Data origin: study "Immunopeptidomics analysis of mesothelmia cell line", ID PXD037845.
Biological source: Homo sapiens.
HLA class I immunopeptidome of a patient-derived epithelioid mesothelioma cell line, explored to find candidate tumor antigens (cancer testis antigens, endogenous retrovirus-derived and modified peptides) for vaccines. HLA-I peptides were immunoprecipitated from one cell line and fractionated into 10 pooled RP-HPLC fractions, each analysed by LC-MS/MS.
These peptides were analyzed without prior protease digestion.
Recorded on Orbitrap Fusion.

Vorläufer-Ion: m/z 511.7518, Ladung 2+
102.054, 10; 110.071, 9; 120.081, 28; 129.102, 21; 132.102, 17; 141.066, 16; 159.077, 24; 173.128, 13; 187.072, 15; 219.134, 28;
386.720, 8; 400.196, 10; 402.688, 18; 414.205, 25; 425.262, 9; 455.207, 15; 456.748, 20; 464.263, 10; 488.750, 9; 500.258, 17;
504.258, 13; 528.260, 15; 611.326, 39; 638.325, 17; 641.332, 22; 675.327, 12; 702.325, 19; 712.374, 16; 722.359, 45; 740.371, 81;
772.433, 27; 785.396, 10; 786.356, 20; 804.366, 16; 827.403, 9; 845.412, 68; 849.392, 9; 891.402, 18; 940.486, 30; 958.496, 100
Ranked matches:
#1 GEGRM(+15.99)KESI [0.95]
Molecular formula: C40H71N13O16S | Mass error: +2.7 ppm | Share of listed intensity explained: 38% | Backbone bonds with an ion: 5 of 8
Fragment ions:
740.371	b7-CH4SO+
611.326	b6-CH4SO+
219.134	y2+
772.433	y7-CH4SO+
159.077	a2+
786.356	b7-H2O+
891.402	b8+
402.688	b7++
132.102	y1+
804.366	b7+
187.072	b2+
675.327	b6+
102.054	imm. E
400.196	b4+
827.403	b8-CH4SO+